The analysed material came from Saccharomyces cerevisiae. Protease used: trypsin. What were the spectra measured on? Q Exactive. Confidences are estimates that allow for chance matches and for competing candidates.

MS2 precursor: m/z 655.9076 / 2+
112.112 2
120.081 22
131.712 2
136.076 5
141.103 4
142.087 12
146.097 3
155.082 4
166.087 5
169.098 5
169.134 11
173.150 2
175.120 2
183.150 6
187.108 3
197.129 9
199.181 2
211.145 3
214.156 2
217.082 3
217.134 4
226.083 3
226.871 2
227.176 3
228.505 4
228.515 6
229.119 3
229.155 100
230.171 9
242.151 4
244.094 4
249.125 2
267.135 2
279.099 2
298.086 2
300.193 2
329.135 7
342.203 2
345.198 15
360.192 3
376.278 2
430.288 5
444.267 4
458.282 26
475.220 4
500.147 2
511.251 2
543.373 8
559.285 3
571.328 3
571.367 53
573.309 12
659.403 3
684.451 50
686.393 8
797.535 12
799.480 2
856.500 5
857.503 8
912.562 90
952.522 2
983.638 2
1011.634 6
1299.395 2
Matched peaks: 229.155 y2, 912.562 b6, 571.367 b3, 684.451 b4, 458.282 b2, 345.198 b1, 797.535 b5, 230.171 cleaved tag, 543.373 a3, 1011.634 b7, 430.288 a2, 169.098 AP internal, 141.103 AP-CO internal, 229.119 LD internal, 227.176 LL internal, 211.145 y2-H2O, 199.181 LL-CO internal, 300.193 y3, 983.638 a7, 342.203 LLD internal
ID: [TMT6plex]-DLLLLDVAPL (confident, 99%)
Formula: C59[13C]4H108N11[15N]O17
Calculated monoisotopic mass: 1309.8060 Da
Precursor error: -4.1 ppm
Explained intensity: 67%
Bonds covered: 8 of 9
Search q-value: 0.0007
Termini: one end was not made by the enzyme
Order not shown by the fragments: P9-L10